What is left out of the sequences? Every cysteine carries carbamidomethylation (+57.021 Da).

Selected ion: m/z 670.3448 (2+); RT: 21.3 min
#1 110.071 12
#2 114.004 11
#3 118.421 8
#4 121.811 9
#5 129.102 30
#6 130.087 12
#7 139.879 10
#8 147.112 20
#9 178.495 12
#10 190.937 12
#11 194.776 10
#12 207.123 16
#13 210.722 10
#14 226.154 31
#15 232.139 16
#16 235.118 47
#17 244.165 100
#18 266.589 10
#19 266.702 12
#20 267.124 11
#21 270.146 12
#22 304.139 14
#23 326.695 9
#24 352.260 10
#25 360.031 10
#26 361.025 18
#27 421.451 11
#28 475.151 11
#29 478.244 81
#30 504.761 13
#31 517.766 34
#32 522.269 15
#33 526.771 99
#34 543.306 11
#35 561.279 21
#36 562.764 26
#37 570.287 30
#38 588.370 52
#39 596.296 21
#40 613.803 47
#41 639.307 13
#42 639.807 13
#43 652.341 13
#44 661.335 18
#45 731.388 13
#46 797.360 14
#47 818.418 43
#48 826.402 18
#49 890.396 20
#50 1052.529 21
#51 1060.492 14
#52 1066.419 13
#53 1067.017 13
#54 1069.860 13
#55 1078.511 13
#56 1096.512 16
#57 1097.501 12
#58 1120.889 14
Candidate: ISSPHSSTPTTPK (prob. 0.99)
Mods: none; Molecular formula: C57H94N16O21; Error: -2.2 ppm; Matched intensity: 60%; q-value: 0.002; Neutral mass: 1338.675 Da
Interpreted peaks: 110.07 -> Imm-H, 129.10 -> y1-H2O, 130.09 -> y1-NH3, 147.11 -> y1, 207.12 -> int(PH-CO), 226.15 -> y2-H2O, 235.12 -> int(PH), 244.17 -> y2, 270.15 -> b3-H2O, 478.24 -> y9²⁺, 517.77 -> y10-H2O²⁺, 522.27 -> b5, 526.77 -> y10²⁺, 543.31 -> y5, 561.28 -> y11-H2O²⁺, 570.29 -> y11²⁺, 613.80 -> y12²⁺, 661.34 -> p-H2O²⁺, 731.39 -> y7, 818.42 -> y8, 1052.53 -> y10, 1078.51 -> b11-H2O, 1096.51 -> b11

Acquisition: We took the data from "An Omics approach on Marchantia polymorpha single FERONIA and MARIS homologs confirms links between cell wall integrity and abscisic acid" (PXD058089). Source organism: Marchantia polymorpha. Proteolytic enzyme: trypsin. Spectra were acquired by HCD fragmentation; the instrument was Q Exactive Plus.